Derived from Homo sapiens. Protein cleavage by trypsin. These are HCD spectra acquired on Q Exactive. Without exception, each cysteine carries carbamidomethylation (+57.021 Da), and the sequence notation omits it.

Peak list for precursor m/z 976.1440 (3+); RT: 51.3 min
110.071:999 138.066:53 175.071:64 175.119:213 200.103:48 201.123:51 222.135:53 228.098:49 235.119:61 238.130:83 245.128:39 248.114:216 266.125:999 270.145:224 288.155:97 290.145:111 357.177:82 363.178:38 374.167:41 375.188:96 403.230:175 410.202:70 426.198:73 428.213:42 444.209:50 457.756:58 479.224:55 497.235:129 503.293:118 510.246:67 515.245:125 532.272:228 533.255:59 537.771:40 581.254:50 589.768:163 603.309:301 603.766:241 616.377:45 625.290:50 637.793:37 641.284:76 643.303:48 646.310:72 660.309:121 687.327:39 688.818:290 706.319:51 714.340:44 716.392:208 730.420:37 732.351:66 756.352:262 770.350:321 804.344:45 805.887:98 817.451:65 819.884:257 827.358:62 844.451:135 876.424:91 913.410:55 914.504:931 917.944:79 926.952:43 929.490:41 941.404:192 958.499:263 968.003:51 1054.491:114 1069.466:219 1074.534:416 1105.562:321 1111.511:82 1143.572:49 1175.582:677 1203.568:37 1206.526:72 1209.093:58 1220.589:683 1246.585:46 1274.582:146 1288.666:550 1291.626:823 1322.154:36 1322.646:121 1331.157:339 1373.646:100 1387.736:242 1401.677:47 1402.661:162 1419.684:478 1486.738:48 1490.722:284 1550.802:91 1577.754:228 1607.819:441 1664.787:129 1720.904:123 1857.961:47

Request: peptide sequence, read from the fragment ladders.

The precursor at m/z 976.1440, charge 3+, has a neutral mass of 2925.410 Da.

y series from the C-terminal end, starting value H2O + H+ (19.018):
y1 175.119: +156.101 = R
y? 503.293: +328.174 = a stretch that the mass alone does not identify
y? 616.377: +113.084 = L/I
y? 730.420: +114.043 = N
y? 817.451: +87.031 = S
y? 914.504: +97.053 = P
y? 1074.534: +160.030 = C(+57.02)
y? 1175.582: +101.048 = T
y? 1288.666: +113.084 = L/I
y? 1387.736: +99.070 = V
y? 1550.802: +163.066 = Y
y? 1607.819: +57.017 = G
y? 1720.904: +113.085 = L/I
y? 1857.961: +137.057 = H
MH+ - last y ion: 1068.46 = a stretch that the mass alone does not identify

b ladder, read from the N-terminal end, beginning with a proton (1.007):
b? 266.125: +265.118 = maybe H + Q; order not shown
b? 363.178: +97.053 = P
b? 510.246: +147.068 = F
b? 641.284: +131.038 = M
b? 827.358: +186.074 = W
b? 941.404: +114.046 = N
b? 1069.466: +128.062 = Q
b? 1206.526: +137.060 = H

Partial sequence: {265.118}PFMWNQHLGYVLTCPSNL{328.174}R. Each L may be isoleucine.

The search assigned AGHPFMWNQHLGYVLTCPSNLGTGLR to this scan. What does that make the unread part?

- AGH: calculated 265.117, observed 265.118
- GTGL: calculated 328.175, observed 328.174
Its calculated mass is 2925.417 Da, and the precursor gives 2925.410.

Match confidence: 0.99
Peak assignments:
* 110.071 = imm. H
* 266.125 = b3
* 914.504 = y9
* 1175.582 = y11
* 1288.666 = y12
* 1419.684 = y25-NH3^2
* 1607.819 = y15
* 1074.534 = y10
* 1331.157 = y23^2
* 770.350 = b13^2
* 688.818 = b12^2
* 819.884 = b14^2
* 1387.736 = y13
* 603.766 = b10^2
* 1069.466 = b9
* 248.114 = b3-H2O
* 175.119 = y1
* 941.404 = b8
* 1720.904 = y16
* 660.309 = b11^2
* 1322.646 = y23-NH3^2
* 503.293 = y5
* 876.424 = b15^2
* 1550.802 = y14
* 238.130 = a3
* 917.944 = b16-H2O^2
* 641.284 = b6
* 1206.526 = b10
* 510.246 = b5
* 817.451 = y8
* 827.358 = b7
* 235.119 = int. HP
* 1209.093 = y21^2
* 457.756 = y9^2
* 913.410 = a8
* 1143.572 = y20^2
* 1857.961 = y17
* 616.377 = y6
* 804.344 = int. PFMWNQ
* 926.952 = b16^2
* 929.490 = y17^2
* 537.771 = y10^2
* 245.128 = int. PF
* 363.178 = b4
* 730.420 = y7
* 1203.568 = b21-H2O^2
* 1322.154 = y23-H2O^2